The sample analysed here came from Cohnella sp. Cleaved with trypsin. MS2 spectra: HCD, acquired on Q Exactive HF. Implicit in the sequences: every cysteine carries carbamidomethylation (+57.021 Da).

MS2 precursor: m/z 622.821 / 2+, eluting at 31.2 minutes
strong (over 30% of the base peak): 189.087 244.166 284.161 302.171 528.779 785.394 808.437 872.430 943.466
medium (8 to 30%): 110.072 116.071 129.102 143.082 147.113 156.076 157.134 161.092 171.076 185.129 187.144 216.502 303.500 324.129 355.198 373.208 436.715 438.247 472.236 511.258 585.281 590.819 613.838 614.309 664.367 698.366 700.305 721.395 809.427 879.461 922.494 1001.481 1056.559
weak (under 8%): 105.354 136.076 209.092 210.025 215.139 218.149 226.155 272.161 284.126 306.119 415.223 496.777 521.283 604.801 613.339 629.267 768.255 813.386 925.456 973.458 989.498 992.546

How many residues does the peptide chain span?
The peptide is 12 residues long.

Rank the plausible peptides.
STLASSIM[+15.9949]GHPK 99%

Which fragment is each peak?
147.113 y(1)
244.166 y(2)
438.247 y(4)
585.281 y(5)
698.366 y(6)
785.394 y(7)
872.430 y(8)
436.715 y(8)²⁺
943.466 y(9)
472.236 y(9)²⁺
1056.559 y(10)
528.779 y(10)²⁺
189.087 b(2)
302.171 b(3)
373.208 b(4)
1001.481 b(10)
129.102 y(1)-H2O
226.155 y(2)-H2O
521.283 y(5)-CH4SO
721.395 y(7)-CH4SO
925.456 y(9)-H2O
992.546 y(10)-CH4SO
496.777 y(10)-CH4SO²⁺
171.076 b(2)-H2O
284.161 b(3)-H2O
355.198 b(4)-H2O
161.092 a(2)
590.819 parent-CH4SO²⁺
614.309 parent-NH3²⁺
157.134 int. LA-CO
185.129 int. LA
187.144 int. TL-CO
215.139 int. TL
272.161 int. LAS
110.072 Imm-H

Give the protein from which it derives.
Fe-S cluster assembly ATPase SufC (sufC, A0ABT6TFQ2, Cohnella hashimotonis), residues 44 to 55.

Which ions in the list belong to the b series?
b2, b3, b4 and b10.

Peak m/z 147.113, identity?
Ion y(1) is the peak at m/z 147.113: the last residue (K), charge 1+.